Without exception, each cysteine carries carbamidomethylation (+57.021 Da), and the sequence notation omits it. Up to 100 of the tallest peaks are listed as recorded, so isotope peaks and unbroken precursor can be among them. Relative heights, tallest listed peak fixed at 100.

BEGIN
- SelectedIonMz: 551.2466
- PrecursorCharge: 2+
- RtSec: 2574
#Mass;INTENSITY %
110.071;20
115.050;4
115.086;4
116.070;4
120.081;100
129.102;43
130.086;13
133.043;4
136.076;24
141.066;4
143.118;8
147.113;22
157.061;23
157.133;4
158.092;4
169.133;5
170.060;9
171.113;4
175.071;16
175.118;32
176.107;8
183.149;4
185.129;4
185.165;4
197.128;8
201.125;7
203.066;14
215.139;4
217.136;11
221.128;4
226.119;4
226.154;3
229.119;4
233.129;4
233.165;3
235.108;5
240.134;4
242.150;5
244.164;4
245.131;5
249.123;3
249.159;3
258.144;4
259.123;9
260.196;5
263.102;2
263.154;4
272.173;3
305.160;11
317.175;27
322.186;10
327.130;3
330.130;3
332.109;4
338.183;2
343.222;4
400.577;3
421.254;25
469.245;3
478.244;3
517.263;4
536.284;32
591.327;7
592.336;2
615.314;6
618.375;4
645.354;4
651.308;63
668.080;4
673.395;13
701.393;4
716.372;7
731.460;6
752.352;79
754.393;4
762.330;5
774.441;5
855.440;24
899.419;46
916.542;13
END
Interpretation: SDFTDDVFR
Match confidence: 0.99
Modifications: none
Monoisotopic mass: 1100.4775 Da
Precursor mass error: +1.1 ppm
Bond coverage: 7 of 8
Protein match: Uncharacterized protein LOC100578515 isoform X1 (LOC100578515, A0A7M7MTQ7)
Position in protein: 335-343
Protein's organism: Apis mellifera
Order not fixed by the main ion series: S1-D2
Ions assigned:
120.081 imm(F)
158.092 y1-NH3+
175.071 a2+
175.118 y1+
203.066 b2+
221.128 internal FT-CO
235.108 internal DF-CO
249.123 internal FT
263.102 internal DF
305.160 y2-NH3+
322.186 y2+
330.130 internal DDV
332.109 internal TDD
421.254 y3+
536.284 y4+
651.308 y5+
752.352 y6+
899.419 y7+

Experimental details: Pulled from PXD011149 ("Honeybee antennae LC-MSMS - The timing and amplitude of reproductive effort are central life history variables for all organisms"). Sampled organism(s): Apis mellifera. enzyme=trypsin. These spectra were measured on Q Exactive.